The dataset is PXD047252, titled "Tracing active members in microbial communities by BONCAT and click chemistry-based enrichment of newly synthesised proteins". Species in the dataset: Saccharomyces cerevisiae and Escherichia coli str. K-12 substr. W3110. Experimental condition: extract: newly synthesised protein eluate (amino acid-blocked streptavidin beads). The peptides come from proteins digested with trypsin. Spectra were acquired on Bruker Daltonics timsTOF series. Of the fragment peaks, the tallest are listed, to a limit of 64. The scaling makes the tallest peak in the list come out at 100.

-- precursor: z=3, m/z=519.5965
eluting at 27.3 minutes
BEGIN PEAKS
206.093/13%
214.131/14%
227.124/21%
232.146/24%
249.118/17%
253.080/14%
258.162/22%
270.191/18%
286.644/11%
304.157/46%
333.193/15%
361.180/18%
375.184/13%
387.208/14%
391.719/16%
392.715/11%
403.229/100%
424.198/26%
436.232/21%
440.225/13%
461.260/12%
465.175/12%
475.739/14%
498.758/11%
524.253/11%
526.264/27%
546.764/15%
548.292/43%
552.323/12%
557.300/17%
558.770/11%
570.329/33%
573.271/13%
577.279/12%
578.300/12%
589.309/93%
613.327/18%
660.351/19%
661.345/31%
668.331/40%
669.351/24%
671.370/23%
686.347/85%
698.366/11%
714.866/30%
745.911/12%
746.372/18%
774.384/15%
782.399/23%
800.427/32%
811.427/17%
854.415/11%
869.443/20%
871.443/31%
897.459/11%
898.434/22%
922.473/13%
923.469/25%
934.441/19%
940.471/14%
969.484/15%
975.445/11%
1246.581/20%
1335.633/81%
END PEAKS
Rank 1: EATRIDPNAWVER
Est. probability: 0.99
Elemental formula: C67H105N21O22; Cleavages seen: 6 of 12; Protein match: Beta-galactosidase (lacZ, Q8X685); Position in protein: 798-810; Organism: Escherichia coli; Neutral mass: 1555.768 Da; Termini: one end was not made by the enzyme
Marked peaks:
- y4-NH3^2, 286.644
- y2, 304.157
- y3, 403.229
- y7^2, 436.232
- b4-H2O, 440.225
- b9-H2O^2, 475.739
- y4, 589.309
- y5, 660.351
- b6-H2O, 668.331
- b6, 686.347
- y6, 774.384
- y7-NH3, 854.415
- a8, 869.443
- y7, 871.443
- b8, 897.459